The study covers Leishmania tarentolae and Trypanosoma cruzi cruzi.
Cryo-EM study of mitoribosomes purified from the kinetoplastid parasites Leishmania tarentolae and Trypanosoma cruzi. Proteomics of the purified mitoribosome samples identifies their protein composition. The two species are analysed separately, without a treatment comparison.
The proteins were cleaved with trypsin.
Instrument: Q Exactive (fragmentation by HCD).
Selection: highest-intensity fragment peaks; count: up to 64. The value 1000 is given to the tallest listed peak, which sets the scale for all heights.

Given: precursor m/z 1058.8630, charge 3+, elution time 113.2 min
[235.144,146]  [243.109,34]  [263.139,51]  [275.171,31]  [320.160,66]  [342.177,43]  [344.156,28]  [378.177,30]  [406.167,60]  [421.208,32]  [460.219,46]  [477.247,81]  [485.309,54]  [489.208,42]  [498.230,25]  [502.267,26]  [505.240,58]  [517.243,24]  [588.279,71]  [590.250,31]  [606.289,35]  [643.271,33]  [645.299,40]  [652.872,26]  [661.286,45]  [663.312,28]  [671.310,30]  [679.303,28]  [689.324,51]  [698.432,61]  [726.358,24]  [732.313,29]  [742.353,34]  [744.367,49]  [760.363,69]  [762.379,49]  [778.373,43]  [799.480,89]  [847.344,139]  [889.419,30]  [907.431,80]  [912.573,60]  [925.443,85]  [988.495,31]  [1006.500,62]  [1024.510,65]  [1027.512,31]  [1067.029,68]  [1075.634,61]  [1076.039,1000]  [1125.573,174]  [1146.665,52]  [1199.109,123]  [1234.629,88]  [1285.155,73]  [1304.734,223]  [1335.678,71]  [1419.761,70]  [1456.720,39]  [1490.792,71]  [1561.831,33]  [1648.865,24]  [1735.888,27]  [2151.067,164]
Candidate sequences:
  VYGGGATTAFVPGSSSSSAADGTAYLTGRPIGAK (confident)
Modifications: none; Elemental formula: C138H216N38O48; Mass error: +1.3 ppm; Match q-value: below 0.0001; Taxon: Leishmania tarentolae; Precursor neutral mass: 3173.567 Da
Assigned peaks:
[235.144,146][a2]  [243.109,34][int(GGGA)]  [263.139,51][b2]  [275.171,31][y3]  [320.160,66][b3]  [342.177,43][n/a]  [344.156,28][n/a]  [378.177,30][n/a]  [406.167,60][n/a]  [421.208,32][int(TTAF)]  [460.219,46][n/a]  [477.247,81][a6]  [485.309,54][y5]  [489.208,42][n/a]  [498.230,25][n/a]  [502.267,26][n/a]  [505.240,58][b6]  [517.243,24][n/a]  [588.279,71][b7-H2O]  [590.250,31][n/a]  [606.289,35][b7]  [643.271,33][n/a]  [645.299,40][n/a]  [652.872,26][y13 2+]  [661.286,45][n/a]  [663.312,28][n/a]  [671.310,30][n/a]  [679.303,28][n/a]  [689.324,51][b8-H2O]  [698.432,61][y7]  [726.358,24][n/a]  [732.313,29][n/a]  [742.353,34][n/a]  [744.367,49][n/a]  [760.363,69][b9-H2O]  [762.379,49][n/a]  [778.373,43][b9]  [799.480,89][y8]  [847.344,139][n/a]  [889.419,30][n/a]  [907.431,80][b10-H2O]  [912.573,60][y9]  [925.443,85][b10]  [988.495,31][n/a]  [1006.500,62][b11-H2O]  [1024.510,65][b11]  [1027.512,31][y22 2+]  [1067.029,68][y23-H2O 2+]  [1075.634,61][y10]  [1076.039,1000][y23 2+]  [1125.573,174][y24 2+]  [1146.665,52][y11]  [1199.109,123][y25 2+]  [1234.629,88][y26 2+]  [1285.155,73][y27 2+]  [1304.734,223][y13]  [1335.678,71][y28 2+]  [1419.761,70][y14]  [1456.720,39][y32 2+]  [1490.792,71][y15]  [1561.831,33][y16]  [1648.865,24][y17]  [1735.888,27][y18]  [2151.067,164][y23]